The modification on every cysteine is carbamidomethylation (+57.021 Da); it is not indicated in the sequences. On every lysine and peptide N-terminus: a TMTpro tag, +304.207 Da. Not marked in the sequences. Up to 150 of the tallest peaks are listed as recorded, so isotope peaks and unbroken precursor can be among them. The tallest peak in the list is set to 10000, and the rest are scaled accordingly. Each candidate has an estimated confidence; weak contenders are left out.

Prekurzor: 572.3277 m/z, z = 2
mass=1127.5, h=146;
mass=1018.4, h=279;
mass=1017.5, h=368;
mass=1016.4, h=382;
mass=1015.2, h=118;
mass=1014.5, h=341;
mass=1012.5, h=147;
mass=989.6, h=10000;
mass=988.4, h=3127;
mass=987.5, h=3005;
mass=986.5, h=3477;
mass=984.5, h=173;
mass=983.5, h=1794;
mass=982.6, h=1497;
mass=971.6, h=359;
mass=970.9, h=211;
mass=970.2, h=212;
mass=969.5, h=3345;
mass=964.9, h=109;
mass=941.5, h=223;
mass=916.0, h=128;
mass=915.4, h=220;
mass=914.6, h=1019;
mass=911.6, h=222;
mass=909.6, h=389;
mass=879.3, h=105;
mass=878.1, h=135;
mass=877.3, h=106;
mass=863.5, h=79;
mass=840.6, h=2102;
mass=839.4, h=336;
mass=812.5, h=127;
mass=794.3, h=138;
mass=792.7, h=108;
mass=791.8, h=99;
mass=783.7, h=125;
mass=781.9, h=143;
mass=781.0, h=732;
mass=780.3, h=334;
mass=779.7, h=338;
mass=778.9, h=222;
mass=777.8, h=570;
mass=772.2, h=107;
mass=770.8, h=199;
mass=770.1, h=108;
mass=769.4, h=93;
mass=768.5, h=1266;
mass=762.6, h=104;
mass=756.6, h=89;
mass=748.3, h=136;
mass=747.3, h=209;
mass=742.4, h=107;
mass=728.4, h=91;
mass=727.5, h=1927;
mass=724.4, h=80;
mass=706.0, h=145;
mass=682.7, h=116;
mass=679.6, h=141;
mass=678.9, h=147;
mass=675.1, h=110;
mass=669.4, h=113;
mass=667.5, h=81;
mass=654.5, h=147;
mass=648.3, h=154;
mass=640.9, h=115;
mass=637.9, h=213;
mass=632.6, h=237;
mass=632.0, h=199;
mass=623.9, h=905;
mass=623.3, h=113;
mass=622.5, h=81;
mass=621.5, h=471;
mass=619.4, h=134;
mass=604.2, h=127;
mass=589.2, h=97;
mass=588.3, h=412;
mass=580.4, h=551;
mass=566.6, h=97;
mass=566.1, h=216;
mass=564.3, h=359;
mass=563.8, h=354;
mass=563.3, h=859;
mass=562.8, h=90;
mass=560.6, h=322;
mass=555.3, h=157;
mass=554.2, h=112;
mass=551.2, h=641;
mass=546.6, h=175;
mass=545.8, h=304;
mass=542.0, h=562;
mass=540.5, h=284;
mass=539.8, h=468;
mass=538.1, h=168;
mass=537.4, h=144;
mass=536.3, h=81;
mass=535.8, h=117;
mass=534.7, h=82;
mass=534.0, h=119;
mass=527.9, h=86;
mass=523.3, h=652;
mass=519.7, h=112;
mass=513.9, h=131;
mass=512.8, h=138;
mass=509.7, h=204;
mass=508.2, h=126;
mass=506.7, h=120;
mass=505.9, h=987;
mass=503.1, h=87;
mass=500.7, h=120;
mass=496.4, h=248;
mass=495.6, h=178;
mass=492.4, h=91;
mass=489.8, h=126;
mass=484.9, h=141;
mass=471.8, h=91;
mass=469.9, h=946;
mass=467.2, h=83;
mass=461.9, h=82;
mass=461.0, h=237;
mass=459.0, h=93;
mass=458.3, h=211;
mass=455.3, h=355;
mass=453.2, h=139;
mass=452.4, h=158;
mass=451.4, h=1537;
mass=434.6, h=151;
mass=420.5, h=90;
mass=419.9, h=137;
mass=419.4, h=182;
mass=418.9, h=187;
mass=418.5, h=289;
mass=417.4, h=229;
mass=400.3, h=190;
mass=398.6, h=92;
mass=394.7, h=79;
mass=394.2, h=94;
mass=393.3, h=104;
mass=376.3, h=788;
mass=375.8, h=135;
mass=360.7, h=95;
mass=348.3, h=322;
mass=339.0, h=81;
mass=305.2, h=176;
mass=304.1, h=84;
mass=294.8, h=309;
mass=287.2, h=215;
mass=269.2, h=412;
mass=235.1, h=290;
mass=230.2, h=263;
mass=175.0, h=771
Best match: AFGFIER [0.99]
Molecular formula: C48[13C]7H83N11[15N]2O13; Explained intensity: 21%; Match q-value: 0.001; Organism: Mus musculus; Specificity: one end was not made by the enzyme; Residues the ladder does not order: none
Matched peaks: 175.0 is y1+ | 287.2 is y2-NH3+ | 348.3 is a1+ | 376.3 is b1+ | 417.4 is y3+ | 523.3 is b2+ | 563.3 is precursor-H2O++ | 580.4 is b3+ | 621.5 is y5+ | 622.5 is y5+ isotope | 727.5 is b4+ | 728.4 is b4+ isotope | 768.5 is y6+ | 769.4 is y6+ isotope | 840.6 is b5+ | 969.5 is b6+

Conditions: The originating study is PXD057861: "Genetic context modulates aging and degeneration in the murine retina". Material from Mus musculus was analysed. Sample conditions: material: retina; mixed conditions: nine mouse strains at 4, 12 and 18 months, both sexes, plus pooled carrier channel. Protease: trypsin. Measured on Orbitrap Eclipse (CID). Fragments were measured at unit resolution, so match them within 0.5 m/z.